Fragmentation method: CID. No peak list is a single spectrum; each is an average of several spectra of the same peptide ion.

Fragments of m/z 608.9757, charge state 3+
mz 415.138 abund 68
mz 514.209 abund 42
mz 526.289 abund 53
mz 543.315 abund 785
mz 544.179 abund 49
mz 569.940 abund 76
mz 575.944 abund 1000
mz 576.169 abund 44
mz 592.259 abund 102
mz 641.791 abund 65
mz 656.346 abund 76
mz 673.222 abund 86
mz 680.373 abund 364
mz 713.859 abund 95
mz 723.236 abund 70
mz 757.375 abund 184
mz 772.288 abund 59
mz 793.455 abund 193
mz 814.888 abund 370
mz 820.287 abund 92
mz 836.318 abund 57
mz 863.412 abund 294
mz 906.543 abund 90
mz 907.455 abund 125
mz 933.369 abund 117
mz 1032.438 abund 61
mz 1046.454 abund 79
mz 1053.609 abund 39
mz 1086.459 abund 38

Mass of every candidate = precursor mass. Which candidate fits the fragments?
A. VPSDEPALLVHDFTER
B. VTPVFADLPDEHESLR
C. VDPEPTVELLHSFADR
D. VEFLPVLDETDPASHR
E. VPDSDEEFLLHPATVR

E fits best.

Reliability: 99%
Matched peaks: 543.32 y5; 680.37 y6; 793.46 y7; 906.54 y8; 1053.61 y9; 656.35 y11²⁺; 713.86 y12²⁺; 757.38 y13²⁺; 814.89 y14²⁺; 863.41 y15²⁺; 575.94 y15³⁺; 514.21 b5; 772.29 b7; 1032.44 b9; 641.79 b11²⁺; 526.29 y5-NH3; 415.14 internal PDSD; 544.18 internal PDSDE; 673.22 internal PDSDEE